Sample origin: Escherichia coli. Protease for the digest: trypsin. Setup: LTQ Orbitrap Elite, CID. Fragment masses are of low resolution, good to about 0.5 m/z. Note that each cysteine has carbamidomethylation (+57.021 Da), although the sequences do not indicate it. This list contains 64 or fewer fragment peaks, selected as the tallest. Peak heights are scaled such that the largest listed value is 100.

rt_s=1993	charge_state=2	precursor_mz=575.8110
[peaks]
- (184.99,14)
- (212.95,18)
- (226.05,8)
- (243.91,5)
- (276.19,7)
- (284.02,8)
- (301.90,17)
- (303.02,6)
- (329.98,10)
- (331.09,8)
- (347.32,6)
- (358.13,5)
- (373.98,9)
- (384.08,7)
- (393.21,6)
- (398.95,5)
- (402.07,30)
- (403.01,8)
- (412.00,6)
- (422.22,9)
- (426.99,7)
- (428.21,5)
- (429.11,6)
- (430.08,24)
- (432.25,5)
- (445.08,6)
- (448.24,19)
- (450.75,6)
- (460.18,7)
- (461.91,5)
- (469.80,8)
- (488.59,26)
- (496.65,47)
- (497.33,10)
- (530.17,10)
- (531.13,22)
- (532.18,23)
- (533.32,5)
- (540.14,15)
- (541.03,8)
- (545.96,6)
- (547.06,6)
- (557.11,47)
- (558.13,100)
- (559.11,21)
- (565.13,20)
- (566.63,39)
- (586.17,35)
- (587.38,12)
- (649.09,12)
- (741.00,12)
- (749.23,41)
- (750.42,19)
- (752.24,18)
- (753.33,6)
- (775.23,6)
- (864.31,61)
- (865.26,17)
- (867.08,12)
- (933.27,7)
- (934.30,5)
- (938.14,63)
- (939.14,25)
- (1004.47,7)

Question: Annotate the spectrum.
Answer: 864.31 -> y8; 496.65 -> y9 2+; 749.23 -> y7 or b7; 566.63 -> p-H2O 2+; 586.17 -> y6; 402.07 -> b4 or y4; 532.18 -> y10 2+; 565.13 -> b5; 865.26 -> y8 isotope; 331.09 -> y3; 933.27 -> b9; 384.08 -> b4-H2O; 1004.47 -> b10; 547.06 -> b5-H2O; 934.30 -> b9 isotope

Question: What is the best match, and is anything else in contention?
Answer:
  SAKDYPSALAK (99%)